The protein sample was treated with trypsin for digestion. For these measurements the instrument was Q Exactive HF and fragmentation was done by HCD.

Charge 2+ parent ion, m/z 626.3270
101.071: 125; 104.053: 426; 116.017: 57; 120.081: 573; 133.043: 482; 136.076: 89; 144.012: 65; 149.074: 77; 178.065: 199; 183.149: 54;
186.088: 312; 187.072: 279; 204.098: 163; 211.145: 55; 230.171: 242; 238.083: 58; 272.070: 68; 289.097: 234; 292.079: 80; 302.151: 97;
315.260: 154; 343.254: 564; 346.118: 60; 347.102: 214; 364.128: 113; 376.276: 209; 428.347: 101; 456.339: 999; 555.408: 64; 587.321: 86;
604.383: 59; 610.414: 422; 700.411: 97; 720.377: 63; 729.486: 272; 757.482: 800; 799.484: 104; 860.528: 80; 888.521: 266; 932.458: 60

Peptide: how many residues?
Length: 9 residues.

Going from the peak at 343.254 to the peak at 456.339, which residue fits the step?
For a gap of 113.085, the match is leucine or isoleucine (L/I), with residue mass 113.084.

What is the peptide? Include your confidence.
(tmt)-IIPGFMC(cam)QG
Confidence: 99%

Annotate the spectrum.
101.07 imm Q; 104.05 imm M; 120.08 imm F; 133.04 imm C(cam); 183.15 int(IP-28); 186.09 y2-18; 187.07 y2-17; 204.10 y2; 211.15 int(IP); 230.17 intact tag; 289.10 int(C(cam)Q); 292.08 int(MC(cam)); 302.15 int(PGF); 315.26 a1; 343.25 b1; 346.12 y3-18; 347.10 y3-17; 364.13 y3; 428.35 a2; 456.34 b2; 610.41 b4; 729.49 a5; 757.48 b5; 860.53 a6; 888.52 b6

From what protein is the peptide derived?
Peptidyl-prolyl cis-trans isomerase A (Ppia, P10111), residues 56 to 64; it is shared, with other genes numbering 3.

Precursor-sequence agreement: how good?
By calculation the m/z is 626.3250, which means an error of +3.2 ppm.

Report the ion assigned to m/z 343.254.
The peak at m/z 343.254 is assigned to b1, which represents the first residue (I), charge 1+.